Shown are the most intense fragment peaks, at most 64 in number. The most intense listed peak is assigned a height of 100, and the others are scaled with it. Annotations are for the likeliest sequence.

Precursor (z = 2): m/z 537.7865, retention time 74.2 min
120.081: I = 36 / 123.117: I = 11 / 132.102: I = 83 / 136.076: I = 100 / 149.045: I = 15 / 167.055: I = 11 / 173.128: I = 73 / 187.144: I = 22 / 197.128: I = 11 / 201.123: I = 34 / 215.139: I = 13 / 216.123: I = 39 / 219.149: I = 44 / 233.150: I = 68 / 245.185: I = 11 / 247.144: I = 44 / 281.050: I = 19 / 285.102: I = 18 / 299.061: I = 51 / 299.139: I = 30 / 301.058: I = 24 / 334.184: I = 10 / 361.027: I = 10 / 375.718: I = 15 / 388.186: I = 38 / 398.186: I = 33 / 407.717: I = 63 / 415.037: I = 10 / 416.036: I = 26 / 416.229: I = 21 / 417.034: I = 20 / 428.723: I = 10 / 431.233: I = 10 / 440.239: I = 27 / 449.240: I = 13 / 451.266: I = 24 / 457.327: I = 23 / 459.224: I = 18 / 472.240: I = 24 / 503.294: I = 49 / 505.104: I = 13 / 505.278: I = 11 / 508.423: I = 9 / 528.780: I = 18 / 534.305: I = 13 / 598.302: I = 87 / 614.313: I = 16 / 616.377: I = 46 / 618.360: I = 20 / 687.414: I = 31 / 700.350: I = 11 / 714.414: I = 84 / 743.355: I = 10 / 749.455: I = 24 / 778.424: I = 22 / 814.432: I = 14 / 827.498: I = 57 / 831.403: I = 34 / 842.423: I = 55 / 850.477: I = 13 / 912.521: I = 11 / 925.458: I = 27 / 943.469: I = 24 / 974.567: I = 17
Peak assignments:
- 132.10: y(1)
- 233.15: y(2)
- 201.12: b(2)
- 451.27: b(4)
- 598.30: b(5)
- 842.42: b(7)
- 943.47: b(8)
- 472.24: b(8)++
- 215.14: y(2)-H2O
- 743.36: y(6)-H2O
- 428.72: y(7)-H2O++
- 534.31: b(5)-CH4SO
- 778.42: b(7)-CH4SO
- 925.46: b(8)-H2O
- 173.13: a(2)
- 814.43: a(7)
- 528.78: precursor-H2O++
- 398.19: int LHM(ox)
- 120.08: F immonium
Leading candidate: SLLHM(ox)PFTI (confidence 0.99)
Elemental formula: C50H79N11O13S; Calculated monoisotopic mass: 1073.5580 Da; Matched intensity: 36%; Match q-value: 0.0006; Neutral mass: 1073.558 Da; Order taken from the database: S1-L2, L3-H4, P6-F7

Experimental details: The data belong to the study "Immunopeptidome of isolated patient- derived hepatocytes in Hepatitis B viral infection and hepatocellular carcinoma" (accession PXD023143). The sample was taken from Homo sapiens. Protease: none. Precursors were fragmented using HCD; instrument: Orbitrap Fusion Lumos.